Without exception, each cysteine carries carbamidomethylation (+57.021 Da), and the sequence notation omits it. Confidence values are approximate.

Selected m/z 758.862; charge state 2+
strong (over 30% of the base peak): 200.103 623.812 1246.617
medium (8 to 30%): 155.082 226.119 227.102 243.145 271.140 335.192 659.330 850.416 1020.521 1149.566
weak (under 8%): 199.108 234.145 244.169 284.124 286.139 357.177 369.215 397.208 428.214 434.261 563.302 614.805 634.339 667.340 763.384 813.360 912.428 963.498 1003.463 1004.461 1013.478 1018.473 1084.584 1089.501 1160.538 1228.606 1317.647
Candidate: (+42.01)-ATAAAASASEAEAEPK
Chance of being right: 90%
Runners-up: none
Modifications: acetylation on the N-terminus
Molecular formula: C62H101N17O27
Organism: Bos taurus
Measured neutral mass: 1515.709 Da
Residues the ladder does not order: A1-A3, S7-E14, P15-K16
Ion assignments:
244.169	y2
1018.473	y10
1089.501	y11
1160.538	y12
286.139	b3
357.177	b4
428.214	b5

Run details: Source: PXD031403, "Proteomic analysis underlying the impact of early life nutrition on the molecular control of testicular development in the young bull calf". Taxon: Bos taurus. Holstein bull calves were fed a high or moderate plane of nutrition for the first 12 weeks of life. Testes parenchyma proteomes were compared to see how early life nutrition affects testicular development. Conditions of this sample: material: testes parenchyma. Protein cleavage by trypsin. Fragmentation: HCD; instrument: Q Exactive.